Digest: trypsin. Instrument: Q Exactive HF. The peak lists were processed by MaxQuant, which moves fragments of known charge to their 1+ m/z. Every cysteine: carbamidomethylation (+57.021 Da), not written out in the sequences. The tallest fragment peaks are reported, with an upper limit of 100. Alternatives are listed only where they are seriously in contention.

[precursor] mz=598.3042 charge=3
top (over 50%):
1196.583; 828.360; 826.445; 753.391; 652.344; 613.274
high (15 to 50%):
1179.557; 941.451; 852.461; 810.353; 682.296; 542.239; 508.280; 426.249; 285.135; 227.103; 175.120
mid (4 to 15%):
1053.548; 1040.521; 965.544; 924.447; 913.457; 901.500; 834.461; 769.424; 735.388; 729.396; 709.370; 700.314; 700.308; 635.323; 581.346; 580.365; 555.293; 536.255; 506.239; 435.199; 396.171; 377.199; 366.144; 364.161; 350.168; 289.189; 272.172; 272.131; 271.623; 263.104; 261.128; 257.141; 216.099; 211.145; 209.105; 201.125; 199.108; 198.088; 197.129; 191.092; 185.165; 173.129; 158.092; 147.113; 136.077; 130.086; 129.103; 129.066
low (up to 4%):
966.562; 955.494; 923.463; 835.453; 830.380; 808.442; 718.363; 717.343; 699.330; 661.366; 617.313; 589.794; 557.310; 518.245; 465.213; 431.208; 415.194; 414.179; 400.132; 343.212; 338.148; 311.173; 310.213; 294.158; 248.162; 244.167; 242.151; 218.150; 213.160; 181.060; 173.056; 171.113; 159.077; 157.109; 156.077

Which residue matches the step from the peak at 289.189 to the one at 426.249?
Peak-to-peak difference 137.060; matches histidine (H), residue mass 137.059.

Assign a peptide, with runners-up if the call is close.
#1 HFEQASQLVTPEHAAK - firm

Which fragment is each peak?
| m/z | ion |
|---|---|
| 147.113 | y1 +K |
| 218.150 | y2 +A |
| 289.189 | y3 +A |
| 426.249 | y4 +H |
| 555.293 | y5 +E |
| 652.344 | y6 +P |
| 753.391 | y7 +T |
| 377.199 | y7²⁺ |
| 852.461 | y8 +V |
| 965.544 | y9 +L |
| 285.135 | b2 +HF |
| 414.179 | b3 +E |
| 542.239 | b4 +Q |
| 271.623 | b4²⁺ |
| 613.274 | b5 +A |
| 700.308 | b6 +S |
| 828.360 | b7 +Q |
| 941.451 | b8 +L |
| 1040.521 | b9 +V |
| 129.103 | y1-H2O |
| 130.086 | y1-NH3 |
| 201.125 | y2-NH3 |
| 635.323 | y6-NH3 |
| 735.388 | y7-H2O |
| 396.171 | b3-H2O |
| 682.296 | b6-H2O |
| 810.353 | b7-H2O |
| 257.141 | a2 |
| 913.457 | a8 |
| 159.077 | internal AS |
| 171.113 | internal TP-CO |
| 185.165 | internal LV-CO |
| 198.088 | internal SQ-H2O |
| 199.108 | internal TP |
| 209.105 | internal HA |
| 213.160 | internal LV |
| 216.099 | internal SQ |
| 227.103 | internal PE |
| 242.151 | internal QL |
| 338.148 | internal EHA |
| 364.161 | internal PEH |
| 415.194 | internal QASQ |
| 435.199 | internal PEHA |
| 465.213 | internal TPEH |
| 506.239 | internal PEHAA |

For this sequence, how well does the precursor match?
Theoretical m/z = 598.3041, thus error = +0.2 ppm.

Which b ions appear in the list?
b2, b3, b4, b5, b6, b7, b8 and b9.